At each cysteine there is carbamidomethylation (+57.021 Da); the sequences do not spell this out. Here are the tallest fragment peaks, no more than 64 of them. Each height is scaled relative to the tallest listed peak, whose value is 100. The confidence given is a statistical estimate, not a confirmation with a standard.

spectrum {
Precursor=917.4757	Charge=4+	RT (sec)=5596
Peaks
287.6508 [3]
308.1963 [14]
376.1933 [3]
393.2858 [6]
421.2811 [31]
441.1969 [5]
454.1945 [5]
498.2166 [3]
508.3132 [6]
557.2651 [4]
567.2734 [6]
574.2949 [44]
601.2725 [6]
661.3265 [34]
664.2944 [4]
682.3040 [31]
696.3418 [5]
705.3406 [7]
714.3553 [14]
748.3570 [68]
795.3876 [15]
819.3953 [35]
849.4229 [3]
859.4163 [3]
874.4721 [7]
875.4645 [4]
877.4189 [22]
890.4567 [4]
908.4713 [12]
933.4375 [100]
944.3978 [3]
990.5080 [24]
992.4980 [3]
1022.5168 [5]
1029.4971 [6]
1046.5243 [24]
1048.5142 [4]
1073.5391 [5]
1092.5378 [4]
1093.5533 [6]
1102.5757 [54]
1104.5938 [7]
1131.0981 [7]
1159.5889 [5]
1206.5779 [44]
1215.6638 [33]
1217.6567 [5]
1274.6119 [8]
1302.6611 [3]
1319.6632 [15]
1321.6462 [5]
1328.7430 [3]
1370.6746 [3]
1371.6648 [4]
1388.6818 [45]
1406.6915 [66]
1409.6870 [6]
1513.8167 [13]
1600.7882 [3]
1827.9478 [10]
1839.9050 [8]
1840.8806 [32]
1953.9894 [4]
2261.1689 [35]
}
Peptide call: YAQHTLYLTDLSPPIIPSGPDLDLINASSPTSNR, probability 0.99
Modifications: none
Mass error: +4.4 ppm
Matched intensity: 68%
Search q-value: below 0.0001
Protein match: NAD-dependent epimerase/dehydratase domain-containing protein (SMACR_09186, A0A8S8ZFX3)
Residues: 31-64
Organism: Sordaria macrospora
Interpreted peaks: y5++ at 287.6508 | internal PPI at 308.1963 | y3 at 376.1933 | internal PPII at 421.2811 | internal PDLD at 441.1969 | internal PSGPD at 454.1945 | internal PIIPS at 508.3132 | y5-NH3 at 557.2651 | internal PSGPDL at 567.2734 | y5 at 574.2949 | b5 at 601.2725 | y6 at 661.3265 | b6-H2O at 696.3418 | b6 at 714.3553 | y7 at 748.3570 | y8 at 819.3953 | a7 at 849.4229 | b7-H2O at 859.4163 | b7 at 877.4189 | y9 at 933.4375 | b8 at 990.5080 | y10-NH3 at 1029.4971 | y10 at 1046.5243 | b9-H2O at 1073.5391 | y22++ at 1131.0981 | b10 at 1206.5779 | b11 at 1319.6632 | b12-H2O at 1388.6818 | b12 at 1406.6915 | b14 at 1600.7882 | y19 at 1953.9894 | y22 at 2261.1689

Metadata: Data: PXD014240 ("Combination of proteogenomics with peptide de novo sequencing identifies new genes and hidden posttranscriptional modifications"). The sample was prepared from Sordaria macrospora. The sample: strain: R19027 (wild type); genotype: wild type; genome: PRJNA391581; material: mycelium; time: 7 days; medium: BMM liquid medium; method: trypsin digestion, pH 8. Cleavage enzyme: trypsin.